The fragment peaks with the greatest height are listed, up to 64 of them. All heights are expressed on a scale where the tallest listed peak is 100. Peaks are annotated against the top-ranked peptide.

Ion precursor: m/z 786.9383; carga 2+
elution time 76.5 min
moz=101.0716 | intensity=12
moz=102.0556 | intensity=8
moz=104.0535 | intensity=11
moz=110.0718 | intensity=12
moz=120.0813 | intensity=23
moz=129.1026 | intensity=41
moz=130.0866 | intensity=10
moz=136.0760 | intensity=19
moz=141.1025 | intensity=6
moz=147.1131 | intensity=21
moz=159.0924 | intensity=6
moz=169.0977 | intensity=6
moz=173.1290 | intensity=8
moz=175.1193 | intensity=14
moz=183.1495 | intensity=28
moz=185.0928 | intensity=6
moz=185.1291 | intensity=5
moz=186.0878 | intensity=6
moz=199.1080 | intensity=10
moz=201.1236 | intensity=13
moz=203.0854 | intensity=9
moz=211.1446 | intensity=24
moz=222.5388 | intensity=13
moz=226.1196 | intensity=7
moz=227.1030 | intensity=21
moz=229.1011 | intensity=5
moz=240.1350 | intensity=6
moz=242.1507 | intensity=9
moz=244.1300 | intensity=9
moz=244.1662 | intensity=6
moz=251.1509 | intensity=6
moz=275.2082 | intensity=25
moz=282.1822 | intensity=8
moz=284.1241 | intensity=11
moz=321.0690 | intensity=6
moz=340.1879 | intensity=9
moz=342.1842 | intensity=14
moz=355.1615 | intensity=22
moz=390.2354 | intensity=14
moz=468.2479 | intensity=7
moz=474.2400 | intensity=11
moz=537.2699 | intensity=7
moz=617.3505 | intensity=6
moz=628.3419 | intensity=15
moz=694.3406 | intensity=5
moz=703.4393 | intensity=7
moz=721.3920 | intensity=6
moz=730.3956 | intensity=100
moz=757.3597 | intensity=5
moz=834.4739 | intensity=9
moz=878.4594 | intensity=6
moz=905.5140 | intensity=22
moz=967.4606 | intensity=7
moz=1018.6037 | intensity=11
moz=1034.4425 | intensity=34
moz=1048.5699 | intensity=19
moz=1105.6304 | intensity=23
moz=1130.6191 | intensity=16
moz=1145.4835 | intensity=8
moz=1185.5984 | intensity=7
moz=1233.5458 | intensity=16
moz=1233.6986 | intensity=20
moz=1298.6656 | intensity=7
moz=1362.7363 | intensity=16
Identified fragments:
147.1131: y1
275.2082: y2
390.2354: y3
703.4393: y6
834.4739: y7
905.5140: y8
1018.6037: y9
1105.6304: y10
1233.6986: y12
617.3505: y12++
1362.7363: y13
730.3956: y14++
211.1446: b2
340.1879: b3
468.2479: b5
1298.6656: b13
129.1026: y1-H2O
130.0866: y1-NH3
537.2699: b6-H2O
721.3920: b8-H2O
183.1495: a2
173.1290: SL-CO internal
185.1291: LA internal
199.1080: PE-CO internal
201.1236: SL internal
203.0854: AM internal
227.1030: PE internal
244.1300: DK internal
284.1241: PEG internal
355.1615: PEGA internal
102.0556: imm(E)
104.0535: imm(M)
Assignment: IPEGASLAMSLIDKK
Confidence: almost certain, 99%
Modifications: none; Elemental formula: C69H121N17O22S; Bond coverage: 11 of 14; Taxon: Homo sapiens

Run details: Species sampled: Homo sapiens. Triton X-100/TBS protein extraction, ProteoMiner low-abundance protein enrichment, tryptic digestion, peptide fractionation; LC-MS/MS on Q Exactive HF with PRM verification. The sample: material: kidney tissue; method: LC-MS/MS, Q Exactive HF. Peptides were generated by digestion with trypsin. The data were collected using HCD fragmentation.